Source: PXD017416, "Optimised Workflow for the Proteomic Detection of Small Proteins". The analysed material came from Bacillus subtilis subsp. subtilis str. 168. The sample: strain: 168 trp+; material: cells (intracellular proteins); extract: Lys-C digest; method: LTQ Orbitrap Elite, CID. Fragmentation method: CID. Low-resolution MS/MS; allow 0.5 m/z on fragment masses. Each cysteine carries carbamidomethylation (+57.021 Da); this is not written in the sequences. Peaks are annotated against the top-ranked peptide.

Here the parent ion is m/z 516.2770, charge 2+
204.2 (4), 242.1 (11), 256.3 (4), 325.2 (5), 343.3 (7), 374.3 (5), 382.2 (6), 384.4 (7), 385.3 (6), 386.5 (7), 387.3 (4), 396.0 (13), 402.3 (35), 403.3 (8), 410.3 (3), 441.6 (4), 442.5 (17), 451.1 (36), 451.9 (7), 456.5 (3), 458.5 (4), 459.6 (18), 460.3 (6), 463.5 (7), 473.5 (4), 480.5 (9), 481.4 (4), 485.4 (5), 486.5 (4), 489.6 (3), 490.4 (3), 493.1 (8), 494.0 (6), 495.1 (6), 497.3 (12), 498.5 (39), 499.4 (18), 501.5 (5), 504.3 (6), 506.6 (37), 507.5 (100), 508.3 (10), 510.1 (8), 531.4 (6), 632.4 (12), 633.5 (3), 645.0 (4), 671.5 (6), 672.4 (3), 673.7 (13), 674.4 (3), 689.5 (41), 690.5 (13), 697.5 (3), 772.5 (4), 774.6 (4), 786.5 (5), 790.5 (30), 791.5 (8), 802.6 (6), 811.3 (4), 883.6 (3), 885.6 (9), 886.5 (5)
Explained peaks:
p-H2O^2+: 507.5
y6: 689.5
y3: 402.3
y7: 790.5
y7^2+: 396.0
y6 M+1: 690.5
y5: 632.4
b2: 242.1
b8: 885.6
y3 M+1: 403.3
y7 M+1: 791.5
y3-H2O: 384.4
b3: 343.3
y6-H2O: 671.5
y4: 531.4
b4-H2O: 382.2
b3-H2O: 325.2
b7: 786.5
b8 M+1: 886.5
y7-H2O: 772.5
y5 M+1: 633.5
Best match: [Acetyl]-AQTGTERVK
Confidence: 0.99
Modifications: acetylation on the N-terminus
Molecular formula: C42H74N14O16
Mass error: -1.2 ppm
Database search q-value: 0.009
From protein: Pyridoxal 5'-phosphate synthase subunit PdxS (pdxS, P37527)
Protein positions: 2-10
Precursor neutral mass: 1030.539 Da
Order taken from the database: A1-Q2